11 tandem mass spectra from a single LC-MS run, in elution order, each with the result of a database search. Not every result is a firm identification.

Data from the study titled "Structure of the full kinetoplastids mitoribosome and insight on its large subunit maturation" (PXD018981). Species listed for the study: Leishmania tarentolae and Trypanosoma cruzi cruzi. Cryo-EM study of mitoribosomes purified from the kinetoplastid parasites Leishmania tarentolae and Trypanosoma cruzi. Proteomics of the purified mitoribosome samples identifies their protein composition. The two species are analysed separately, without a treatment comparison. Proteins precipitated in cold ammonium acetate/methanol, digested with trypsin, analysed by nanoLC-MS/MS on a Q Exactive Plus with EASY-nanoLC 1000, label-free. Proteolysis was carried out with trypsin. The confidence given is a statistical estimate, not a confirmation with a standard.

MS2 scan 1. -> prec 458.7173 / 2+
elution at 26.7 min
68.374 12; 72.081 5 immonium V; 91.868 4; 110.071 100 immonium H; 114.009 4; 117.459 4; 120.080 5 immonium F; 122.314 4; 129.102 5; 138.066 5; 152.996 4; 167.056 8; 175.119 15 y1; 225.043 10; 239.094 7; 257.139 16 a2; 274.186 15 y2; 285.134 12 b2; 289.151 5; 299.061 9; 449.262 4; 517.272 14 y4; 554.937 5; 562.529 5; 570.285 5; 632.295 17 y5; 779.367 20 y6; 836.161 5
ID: HFDNEVR (confidence 99%)

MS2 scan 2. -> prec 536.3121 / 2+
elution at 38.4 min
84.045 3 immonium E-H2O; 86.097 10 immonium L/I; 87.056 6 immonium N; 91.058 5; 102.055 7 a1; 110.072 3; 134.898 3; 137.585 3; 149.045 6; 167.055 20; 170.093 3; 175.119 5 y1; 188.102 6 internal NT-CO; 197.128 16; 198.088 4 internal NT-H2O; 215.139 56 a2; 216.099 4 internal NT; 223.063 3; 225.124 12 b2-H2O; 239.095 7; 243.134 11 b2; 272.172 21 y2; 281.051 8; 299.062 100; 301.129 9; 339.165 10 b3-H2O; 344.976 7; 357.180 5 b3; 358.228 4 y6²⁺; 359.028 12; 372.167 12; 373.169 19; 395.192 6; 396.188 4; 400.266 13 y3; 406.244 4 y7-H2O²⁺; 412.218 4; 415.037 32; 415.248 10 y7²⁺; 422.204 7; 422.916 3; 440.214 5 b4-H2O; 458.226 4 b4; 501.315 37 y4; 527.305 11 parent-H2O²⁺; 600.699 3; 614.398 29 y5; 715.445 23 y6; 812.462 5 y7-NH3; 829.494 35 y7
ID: ELNTLTKPR (confidence 99%)

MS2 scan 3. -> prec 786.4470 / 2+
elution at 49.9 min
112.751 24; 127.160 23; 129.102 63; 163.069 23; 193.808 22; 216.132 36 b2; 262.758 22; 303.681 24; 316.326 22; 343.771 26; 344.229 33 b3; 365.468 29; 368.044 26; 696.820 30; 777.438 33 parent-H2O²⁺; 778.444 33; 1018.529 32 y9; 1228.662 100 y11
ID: KSKPLSLNTNSNLR (confidence 60%) / none of these (confidence 40%)

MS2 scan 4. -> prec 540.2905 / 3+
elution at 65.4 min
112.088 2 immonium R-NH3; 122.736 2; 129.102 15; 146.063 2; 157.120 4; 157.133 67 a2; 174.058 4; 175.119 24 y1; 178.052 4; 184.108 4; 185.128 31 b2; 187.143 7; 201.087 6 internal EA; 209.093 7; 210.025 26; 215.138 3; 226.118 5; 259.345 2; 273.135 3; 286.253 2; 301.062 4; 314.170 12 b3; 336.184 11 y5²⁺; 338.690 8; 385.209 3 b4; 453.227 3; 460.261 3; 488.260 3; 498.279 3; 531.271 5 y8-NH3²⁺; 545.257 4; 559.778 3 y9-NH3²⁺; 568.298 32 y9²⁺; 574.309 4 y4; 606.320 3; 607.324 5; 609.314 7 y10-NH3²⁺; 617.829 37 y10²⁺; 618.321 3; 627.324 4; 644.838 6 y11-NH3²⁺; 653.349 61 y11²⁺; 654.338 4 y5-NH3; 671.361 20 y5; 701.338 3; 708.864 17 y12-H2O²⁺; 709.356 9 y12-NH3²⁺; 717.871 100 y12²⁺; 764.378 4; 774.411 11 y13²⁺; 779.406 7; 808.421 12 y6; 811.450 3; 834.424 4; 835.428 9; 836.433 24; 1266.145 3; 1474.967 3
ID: ALEAVGNRHPNWVR (confidence 99%)

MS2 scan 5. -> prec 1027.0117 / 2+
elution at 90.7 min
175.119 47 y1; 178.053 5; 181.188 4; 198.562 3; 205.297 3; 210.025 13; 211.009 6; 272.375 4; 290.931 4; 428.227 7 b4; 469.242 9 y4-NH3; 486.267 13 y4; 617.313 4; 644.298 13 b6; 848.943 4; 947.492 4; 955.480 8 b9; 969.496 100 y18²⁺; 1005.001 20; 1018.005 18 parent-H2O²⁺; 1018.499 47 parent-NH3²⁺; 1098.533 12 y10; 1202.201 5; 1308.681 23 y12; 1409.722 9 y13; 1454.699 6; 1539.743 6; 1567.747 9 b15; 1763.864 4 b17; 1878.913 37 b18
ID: DVGRSETPLPC[+57.0215]AGNIPVDR (confidence 90%)

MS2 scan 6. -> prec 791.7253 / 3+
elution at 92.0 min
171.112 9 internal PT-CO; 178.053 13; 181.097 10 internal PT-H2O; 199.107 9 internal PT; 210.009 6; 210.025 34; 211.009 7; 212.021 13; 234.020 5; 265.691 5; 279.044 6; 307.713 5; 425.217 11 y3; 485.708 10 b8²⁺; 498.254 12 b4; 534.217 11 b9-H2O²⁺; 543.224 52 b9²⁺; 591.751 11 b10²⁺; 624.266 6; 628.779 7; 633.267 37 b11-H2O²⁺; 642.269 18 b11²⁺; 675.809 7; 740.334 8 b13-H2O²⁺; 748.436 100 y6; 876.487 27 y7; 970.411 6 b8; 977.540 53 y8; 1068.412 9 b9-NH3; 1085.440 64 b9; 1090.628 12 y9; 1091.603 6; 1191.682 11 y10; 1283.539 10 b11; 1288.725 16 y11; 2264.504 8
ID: RFGHNENDDPTITQPLIYSR (confidence 90%)

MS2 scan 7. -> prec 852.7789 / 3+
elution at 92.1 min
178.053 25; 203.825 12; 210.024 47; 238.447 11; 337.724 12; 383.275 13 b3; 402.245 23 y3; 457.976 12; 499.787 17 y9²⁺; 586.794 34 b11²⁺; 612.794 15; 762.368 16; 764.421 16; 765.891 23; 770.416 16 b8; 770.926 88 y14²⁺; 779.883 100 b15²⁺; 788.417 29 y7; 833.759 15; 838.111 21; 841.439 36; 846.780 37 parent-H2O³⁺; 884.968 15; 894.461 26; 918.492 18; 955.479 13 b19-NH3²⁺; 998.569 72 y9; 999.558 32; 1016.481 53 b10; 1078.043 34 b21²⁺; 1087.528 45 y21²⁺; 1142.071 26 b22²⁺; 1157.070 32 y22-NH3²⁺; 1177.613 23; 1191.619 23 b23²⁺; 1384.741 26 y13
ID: LLRGGGSEMDRSVAEPIGTVEQVR (confidence 90%)

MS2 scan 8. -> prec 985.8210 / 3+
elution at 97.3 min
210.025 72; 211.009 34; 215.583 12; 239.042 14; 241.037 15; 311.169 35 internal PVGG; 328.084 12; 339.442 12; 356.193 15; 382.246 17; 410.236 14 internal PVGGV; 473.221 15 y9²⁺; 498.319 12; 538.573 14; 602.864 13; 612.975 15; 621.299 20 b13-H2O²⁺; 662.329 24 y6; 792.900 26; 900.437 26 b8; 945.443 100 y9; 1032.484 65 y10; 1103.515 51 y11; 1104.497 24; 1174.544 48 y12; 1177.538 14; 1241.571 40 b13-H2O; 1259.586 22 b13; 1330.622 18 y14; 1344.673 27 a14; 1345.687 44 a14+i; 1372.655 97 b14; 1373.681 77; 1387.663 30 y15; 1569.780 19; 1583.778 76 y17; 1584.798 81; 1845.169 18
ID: RPTLSETDGGSASIPVGGVAASPADTSAPMR (confidence 90%)

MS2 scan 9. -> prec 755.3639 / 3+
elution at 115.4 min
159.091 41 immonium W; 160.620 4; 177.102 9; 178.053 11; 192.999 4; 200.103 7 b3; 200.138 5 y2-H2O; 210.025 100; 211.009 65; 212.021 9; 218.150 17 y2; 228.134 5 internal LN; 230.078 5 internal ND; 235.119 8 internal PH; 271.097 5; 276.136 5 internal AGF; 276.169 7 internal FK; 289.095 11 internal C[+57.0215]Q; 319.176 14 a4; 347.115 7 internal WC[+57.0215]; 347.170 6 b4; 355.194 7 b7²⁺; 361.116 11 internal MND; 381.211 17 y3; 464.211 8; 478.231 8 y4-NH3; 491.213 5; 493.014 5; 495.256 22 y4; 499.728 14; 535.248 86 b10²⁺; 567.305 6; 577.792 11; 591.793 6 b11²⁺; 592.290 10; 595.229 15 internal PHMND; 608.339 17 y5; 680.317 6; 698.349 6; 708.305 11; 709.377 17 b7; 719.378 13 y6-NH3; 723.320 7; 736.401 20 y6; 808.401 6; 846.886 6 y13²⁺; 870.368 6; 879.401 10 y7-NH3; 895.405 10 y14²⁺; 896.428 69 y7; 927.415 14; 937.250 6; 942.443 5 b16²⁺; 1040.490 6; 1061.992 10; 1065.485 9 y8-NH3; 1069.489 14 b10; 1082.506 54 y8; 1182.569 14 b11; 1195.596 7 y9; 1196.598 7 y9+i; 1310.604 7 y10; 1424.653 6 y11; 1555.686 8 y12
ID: AAGFKPHMNDIWC[+57.0215]QLNYAK (confidence 99%)

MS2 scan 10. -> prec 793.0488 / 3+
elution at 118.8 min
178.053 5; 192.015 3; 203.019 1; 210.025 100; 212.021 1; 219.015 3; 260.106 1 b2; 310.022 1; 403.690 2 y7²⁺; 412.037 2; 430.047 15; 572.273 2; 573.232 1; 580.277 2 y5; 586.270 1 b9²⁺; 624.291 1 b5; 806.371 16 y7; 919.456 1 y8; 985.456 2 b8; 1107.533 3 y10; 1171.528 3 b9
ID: MQLNHPYTWVSTLPESC[+57.0215]VSK (confidence 90%)

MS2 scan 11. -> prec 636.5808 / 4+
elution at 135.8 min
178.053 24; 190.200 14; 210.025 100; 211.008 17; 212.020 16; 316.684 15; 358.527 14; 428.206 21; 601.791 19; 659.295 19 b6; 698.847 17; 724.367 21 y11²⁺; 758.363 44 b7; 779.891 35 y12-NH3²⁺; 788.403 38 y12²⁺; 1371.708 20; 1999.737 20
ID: SVMHFGVPIQQTIDEFVFRHR (confidence 90%)